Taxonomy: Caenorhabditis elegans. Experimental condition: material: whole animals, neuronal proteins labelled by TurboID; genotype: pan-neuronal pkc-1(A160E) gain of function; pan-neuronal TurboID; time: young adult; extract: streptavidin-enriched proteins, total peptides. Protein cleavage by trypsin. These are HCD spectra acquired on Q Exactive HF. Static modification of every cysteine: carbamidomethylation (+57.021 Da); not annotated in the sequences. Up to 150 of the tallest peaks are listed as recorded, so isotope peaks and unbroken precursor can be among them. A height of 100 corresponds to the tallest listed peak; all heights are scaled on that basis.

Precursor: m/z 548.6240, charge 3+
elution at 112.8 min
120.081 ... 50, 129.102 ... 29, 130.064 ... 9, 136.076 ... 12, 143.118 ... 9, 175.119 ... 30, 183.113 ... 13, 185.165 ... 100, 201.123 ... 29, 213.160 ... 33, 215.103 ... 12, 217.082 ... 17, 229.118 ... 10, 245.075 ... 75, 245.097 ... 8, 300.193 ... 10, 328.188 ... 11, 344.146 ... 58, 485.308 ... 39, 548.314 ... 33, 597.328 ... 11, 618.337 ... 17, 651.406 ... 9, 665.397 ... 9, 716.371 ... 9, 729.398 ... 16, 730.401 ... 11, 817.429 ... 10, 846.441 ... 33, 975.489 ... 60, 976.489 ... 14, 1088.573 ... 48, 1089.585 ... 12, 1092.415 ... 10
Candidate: LVDEVIELDEKWR, firm, 99%
Share of listed intensity explained: 66% | Measured neutral mass: 1642.850 Da
Assigned peaks: y1 175.119 | y4 618.337 | y6 846.441 | y7 975.489 | y8 1088.573 | b2 213.160 | b3 328.188 | a2 185.165 | a3 300.193 | int EV-CO 201.123 | int VD 215.103 | int DE-CO 217.082 | int EV 229.118 | int DE 245.075 | int VDE 344.146 | y7 iso1 976.489 | y8 iso1 1089.585